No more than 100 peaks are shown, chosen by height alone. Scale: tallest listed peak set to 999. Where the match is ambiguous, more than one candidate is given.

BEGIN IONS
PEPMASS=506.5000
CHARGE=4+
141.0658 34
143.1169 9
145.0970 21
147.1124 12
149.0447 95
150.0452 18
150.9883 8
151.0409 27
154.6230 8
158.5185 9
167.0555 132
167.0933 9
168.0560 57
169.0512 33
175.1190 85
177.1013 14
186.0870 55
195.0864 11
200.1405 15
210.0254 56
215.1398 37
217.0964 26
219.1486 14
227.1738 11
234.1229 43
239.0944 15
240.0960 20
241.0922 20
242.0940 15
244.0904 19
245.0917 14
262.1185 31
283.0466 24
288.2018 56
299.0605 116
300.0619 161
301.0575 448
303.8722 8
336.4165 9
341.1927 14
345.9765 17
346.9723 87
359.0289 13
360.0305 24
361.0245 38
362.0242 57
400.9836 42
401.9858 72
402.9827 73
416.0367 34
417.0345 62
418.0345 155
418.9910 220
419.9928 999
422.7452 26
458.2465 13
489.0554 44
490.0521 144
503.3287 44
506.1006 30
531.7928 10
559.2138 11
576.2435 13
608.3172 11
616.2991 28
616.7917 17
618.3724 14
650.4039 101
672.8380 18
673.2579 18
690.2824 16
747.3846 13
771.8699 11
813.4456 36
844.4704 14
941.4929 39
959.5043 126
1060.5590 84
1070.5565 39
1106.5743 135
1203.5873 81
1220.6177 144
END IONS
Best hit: ANFNENINFS(fo)GHFSLKR
Probability correct: 0.90
Elemental formula: C90H131N27O27 | Intensity explained: 19% | Bonds covered: 10 of 16 | Species: Flavobacterium johnsoniae | Observed mass: 2021.971 Da | Order taken from the database: A1-N2, F3-E5, G11-H12, S14-K16
Peak identities: 175.1190 [y1] | 186.0870 [b2] | 200.1405 [y3-NH3^2] | 422.7452 [y7^2] | 503.3287 [y4] | 559.2138 [b5-NH3] | 576.2435 [b5] | 650.4039 [y5] | 673.2579 [b6-NH3] | 690.2824 [b6] | 844.4704 [y7] | 941.4929 [y8-H2O] | 959.5043 [y8] | 1106.5743 [y9] | 1203.5873 [y10-NH3] | 1220.6177 [y10]

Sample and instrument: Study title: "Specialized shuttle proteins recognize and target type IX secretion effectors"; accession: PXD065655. The sample was taken from Flavobacterium johnsoniae. The sample: strain: CJ1827 (streptomycin-resistant derivative of ATCC 17061); material: cell lysate; medium: Casitone Yeast Extract (CYE); extract: anti-GFP co-immunoprecipitation after DSSO cross-linking. Digested with trypsin. The instrument was Q Exactive Plus. Charge deconvolution was applied to those fragments whose charge was readable.